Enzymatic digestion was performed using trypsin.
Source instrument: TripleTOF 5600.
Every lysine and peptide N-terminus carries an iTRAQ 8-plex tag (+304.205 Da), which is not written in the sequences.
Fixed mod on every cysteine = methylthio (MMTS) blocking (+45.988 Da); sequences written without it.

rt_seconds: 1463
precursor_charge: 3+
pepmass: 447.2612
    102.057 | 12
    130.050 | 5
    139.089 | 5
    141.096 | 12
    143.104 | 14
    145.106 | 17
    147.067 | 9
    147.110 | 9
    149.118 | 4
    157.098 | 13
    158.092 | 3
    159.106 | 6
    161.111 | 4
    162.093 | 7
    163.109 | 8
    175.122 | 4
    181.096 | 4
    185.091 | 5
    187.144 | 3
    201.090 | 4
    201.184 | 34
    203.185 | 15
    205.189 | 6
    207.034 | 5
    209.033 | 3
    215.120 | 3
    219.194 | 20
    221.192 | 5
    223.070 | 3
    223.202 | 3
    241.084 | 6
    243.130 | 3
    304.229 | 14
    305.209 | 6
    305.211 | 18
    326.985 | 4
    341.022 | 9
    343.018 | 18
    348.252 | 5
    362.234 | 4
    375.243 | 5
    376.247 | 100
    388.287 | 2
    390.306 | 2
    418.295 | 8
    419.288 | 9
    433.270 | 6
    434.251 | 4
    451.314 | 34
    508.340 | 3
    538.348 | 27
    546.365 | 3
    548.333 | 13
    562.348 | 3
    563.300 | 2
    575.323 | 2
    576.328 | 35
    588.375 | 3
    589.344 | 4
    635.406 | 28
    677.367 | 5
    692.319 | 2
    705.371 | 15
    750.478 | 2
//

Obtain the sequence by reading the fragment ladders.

The precursor is at m/z 447.2612, its charge is 3+, and its neutral mass is 1338.762 Da.

Beginning at water plus a proton (19.018), read the y ions from the C-terminus:
y1 451.314: +432.296 = K(+304.21)
y2 538.348: +87.034 = S
y3 635.406: +97.058 = P
Intact peptide (MH+) less the final y ion: 704.36 = an unread stretch

b-ion series, N-terminus onward, starting at 1.007 (a proton):
b1 376.247: +375.240 = A with the terminal +304.21
b3 576.328: +200.081 = possibly A + E (order not shown)
b4 705.371: +129.043 = E
Interval from the last b ion to the full peptide (MH+ less H2O): 616.39 = an unread stretch

Result: A(200.081 Da)EPSK, incomplete where a mass is shown.

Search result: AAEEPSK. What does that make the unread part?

- AE: calculated 200.080, observed 200.081
Its calculated mass is 1338.760 Da, and the precursor gives 1338.762.

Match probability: 95%
Marked peaks: 451.314 is y1, 538.348 is y2, 635.406 is y3, 376.247 is b1, 576.328 is b3, 705.371 is b4, 348.252 is a1, 419.288 is a2, 548.333 is a3, 157.098 is PS-CO internal, 185.091 is PS internal, 305.211 is cleaved tag